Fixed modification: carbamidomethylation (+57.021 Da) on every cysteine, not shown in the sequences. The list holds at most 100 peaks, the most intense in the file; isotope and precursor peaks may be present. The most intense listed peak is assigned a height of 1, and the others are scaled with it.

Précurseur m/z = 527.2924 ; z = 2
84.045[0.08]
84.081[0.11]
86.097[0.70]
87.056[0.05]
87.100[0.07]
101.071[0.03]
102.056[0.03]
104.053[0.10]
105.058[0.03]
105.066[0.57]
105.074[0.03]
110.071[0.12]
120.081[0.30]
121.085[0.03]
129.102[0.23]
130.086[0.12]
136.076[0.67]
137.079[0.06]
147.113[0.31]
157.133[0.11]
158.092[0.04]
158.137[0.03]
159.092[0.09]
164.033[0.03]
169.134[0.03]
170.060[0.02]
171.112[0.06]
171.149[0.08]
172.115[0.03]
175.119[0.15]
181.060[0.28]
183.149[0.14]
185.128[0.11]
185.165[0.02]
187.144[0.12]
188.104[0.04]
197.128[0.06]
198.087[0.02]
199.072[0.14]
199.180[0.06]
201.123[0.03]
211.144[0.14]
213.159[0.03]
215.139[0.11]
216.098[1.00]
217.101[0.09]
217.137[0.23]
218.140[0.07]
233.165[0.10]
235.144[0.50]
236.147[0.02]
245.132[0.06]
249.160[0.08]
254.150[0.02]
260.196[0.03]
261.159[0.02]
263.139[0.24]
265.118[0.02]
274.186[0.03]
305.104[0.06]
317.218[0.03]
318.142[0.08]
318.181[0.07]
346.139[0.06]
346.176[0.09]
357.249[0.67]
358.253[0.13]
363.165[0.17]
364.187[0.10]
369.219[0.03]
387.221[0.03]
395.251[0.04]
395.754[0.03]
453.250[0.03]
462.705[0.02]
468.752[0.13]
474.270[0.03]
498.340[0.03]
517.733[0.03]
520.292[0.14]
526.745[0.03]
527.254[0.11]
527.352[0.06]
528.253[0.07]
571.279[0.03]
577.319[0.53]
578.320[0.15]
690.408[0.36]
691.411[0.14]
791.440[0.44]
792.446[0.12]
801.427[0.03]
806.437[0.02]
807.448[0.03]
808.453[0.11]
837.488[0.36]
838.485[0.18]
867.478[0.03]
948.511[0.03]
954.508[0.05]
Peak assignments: y1 +R at 175.119, y4 +PTF at 520.292, y5 +G at 577.319, y7 +TL at 791.440, y8 +Y at 954.508, b2 +VY at 263.139, b3 +T at 364.187, y1-NH3 at 158.092, y7-H2O^2 at 387.221, y8-H2O^2 at 468.752, b2-H2O at 245.132, b3-H2O at 346.176, a2 at 235.144, L/I immonium at 86.097, F immonium at 120.081, Y immonium at 136.076, L/I immonium isotope at 87.100, F immonium isotope at 121.085, Y immonium isotope at 137.079, a2 isotope at 236.147, y5 isotope at 578.320, y7 isotope at 792.446
Suggested sequence: VYTLGPTFR
Probability correct: 99%
Runners-up: none found
Modifications: none | Molecular formula: C50H76N12O13 | Calculated monoisotopic mass: 1052.5655 Da | Precursor error: +4.5 ppm | Matched intensity: 36% | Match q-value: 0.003 | Source protein: asparagine--tRNA ligase (PSYICH_LOCUS5923, A0A9P0CRH5) | Residues: 238-246 | Residues whose order the peaks leave open: P6-F8

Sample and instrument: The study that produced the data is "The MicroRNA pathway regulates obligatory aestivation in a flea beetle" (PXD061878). organism=Psylliodes chrysocephalus. The protease used was trypsin. Acquisition: HCD on Q Exactive.